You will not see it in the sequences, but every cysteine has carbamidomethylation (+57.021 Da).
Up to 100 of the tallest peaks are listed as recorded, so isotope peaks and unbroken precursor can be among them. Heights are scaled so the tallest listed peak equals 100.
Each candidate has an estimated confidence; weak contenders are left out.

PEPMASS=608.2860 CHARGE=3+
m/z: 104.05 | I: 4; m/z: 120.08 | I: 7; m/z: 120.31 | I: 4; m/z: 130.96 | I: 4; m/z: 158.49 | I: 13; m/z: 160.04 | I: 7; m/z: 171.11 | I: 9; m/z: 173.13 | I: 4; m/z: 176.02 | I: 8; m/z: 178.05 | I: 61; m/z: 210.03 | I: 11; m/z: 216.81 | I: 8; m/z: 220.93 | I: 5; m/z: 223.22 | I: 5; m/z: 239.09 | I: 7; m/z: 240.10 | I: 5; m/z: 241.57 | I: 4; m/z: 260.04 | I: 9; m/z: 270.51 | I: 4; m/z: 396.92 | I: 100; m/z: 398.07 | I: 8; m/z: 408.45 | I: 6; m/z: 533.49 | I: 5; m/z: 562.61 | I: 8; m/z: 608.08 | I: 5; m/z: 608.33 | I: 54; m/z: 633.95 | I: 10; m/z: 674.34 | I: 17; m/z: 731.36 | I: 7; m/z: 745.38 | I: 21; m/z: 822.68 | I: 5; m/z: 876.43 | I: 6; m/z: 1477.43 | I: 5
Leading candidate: QAITSAGTGCMAALDAER - 60%
Matched peaks: 104.05: immonium M, 674.34: y6, 745.38: y7, 876.43: y8

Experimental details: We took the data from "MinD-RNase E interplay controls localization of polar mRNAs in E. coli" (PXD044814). The specimen is from Escherichia coli. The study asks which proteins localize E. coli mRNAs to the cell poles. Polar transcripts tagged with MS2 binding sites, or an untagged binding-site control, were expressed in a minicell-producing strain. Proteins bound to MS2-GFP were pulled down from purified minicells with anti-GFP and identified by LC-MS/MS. Sample conditions: strain: chi1488 (minicell-producing); material: minicells (cell poles); extract: anti-GFP pull-down of MS2-GFP-bound RNA, on-bead tryptic digest. Enzyme: trypsin. MS instrument: Q Exactive Plus. Note that fragments of known charge are reported as if singly charged.